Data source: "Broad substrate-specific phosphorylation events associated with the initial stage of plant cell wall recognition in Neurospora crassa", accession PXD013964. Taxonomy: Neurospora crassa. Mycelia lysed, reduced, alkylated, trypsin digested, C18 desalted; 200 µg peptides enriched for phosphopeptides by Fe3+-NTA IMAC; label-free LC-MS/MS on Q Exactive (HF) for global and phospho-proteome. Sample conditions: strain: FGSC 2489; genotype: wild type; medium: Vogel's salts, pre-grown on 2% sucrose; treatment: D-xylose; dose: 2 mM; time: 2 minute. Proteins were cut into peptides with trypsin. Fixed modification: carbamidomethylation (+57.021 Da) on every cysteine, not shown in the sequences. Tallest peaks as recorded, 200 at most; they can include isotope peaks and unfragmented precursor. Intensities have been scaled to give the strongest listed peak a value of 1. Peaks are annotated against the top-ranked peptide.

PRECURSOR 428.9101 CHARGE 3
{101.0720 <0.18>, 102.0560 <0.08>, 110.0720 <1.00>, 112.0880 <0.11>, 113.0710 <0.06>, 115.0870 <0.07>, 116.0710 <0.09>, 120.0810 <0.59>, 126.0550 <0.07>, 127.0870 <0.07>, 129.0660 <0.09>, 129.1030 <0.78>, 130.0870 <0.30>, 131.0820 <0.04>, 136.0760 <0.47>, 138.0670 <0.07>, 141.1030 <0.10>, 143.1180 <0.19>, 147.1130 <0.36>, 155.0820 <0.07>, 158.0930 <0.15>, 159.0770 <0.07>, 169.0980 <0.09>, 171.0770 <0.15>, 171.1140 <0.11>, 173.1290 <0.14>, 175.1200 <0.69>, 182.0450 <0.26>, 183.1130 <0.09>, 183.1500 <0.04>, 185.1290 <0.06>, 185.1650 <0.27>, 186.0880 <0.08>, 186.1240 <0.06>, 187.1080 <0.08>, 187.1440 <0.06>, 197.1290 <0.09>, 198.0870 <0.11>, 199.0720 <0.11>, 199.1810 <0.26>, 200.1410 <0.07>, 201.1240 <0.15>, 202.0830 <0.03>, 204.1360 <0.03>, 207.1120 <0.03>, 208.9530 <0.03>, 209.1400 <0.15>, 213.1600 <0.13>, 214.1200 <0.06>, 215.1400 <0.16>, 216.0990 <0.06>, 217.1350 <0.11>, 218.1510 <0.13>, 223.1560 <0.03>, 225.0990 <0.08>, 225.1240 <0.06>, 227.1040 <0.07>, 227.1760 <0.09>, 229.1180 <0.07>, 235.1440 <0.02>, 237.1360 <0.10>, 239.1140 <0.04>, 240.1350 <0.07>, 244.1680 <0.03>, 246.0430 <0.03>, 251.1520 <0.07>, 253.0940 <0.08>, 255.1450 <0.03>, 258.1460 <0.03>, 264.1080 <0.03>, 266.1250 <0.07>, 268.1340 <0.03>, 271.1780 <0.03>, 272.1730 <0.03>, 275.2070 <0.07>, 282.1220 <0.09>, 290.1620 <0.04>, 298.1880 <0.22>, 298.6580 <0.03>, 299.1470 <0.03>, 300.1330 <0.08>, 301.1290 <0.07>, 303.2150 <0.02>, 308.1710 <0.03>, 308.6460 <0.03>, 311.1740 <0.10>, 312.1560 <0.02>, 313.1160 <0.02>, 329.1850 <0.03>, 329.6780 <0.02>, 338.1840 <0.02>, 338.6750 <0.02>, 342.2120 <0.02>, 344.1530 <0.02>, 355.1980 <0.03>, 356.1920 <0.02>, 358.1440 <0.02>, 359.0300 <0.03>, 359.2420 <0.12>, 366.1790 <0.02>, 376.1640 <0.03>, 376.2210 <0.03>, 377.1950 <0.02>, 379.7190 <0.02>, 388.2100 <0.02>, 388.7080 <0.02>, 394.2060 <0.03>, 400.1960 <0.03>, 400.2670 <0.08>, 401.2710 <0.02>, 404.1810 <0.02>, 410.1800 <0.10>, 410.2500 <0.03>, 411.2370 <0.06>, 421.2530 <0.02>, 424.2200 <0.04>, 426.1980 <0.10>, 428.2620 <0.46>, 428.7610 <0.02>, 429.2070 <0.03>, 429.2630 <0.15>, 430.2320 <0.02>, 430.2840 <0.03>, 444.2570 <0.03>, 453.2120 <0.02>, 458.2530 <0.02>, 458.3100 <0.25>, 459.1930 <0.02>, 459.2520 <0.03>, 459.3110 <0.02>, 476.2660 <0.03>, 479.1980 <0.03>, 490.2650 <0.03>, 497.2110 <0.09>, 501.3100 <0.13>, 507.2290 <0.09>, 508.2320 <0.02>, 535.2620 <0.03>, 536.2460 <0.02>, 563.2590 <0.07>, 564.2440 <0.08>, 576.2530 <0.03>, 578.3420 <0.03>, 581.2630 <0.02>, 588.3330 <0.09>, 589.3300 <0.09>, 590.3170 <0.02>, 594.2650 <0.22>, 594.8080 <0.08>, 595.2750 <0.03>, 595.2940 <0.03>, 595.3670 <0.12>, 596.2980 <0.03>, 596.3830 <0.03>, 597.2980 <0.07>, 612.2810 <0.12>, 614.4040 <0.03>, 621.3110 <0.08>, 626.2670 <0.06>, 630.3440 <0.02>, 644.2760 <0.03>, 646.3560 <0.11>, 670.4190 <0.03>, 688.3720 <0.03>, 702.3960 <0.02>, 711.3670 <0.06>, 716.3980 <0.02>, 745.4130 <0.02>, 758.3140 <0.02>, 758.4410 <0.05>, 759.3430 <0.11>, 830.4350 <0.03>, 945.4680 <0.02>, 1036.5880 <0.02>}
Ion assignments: 147.1130 -> y1 +K; 275.2070 -> y2 +K; 501.3100 -> y4 +PE; 251.1520 -> y4++; 588.3330 -> y5 +S; 716.3980 -> y7 +GA; 830.4350 -> y8 +N; 945.4680 -> y9 +D; 227.1760 -> b2 +LL; 129.1030 -> y1-H2O; 130.0870 -> y1-NH3; 199.1810 -> a2; 102.0560 -> imm. E
Proposed peptide: LLLDNGASPEKK
How sure: 90%
Modified residues: none; Monoisotopic mass: 1283.7085 Da; Error: -0.0 ppm; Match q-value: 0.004; Protein match: DIL and Ankyrin domain-containing protein (NCU01817, Q1K534); Location: 234-245; Order not fixed by the main ion series: G6-A7, P9-E10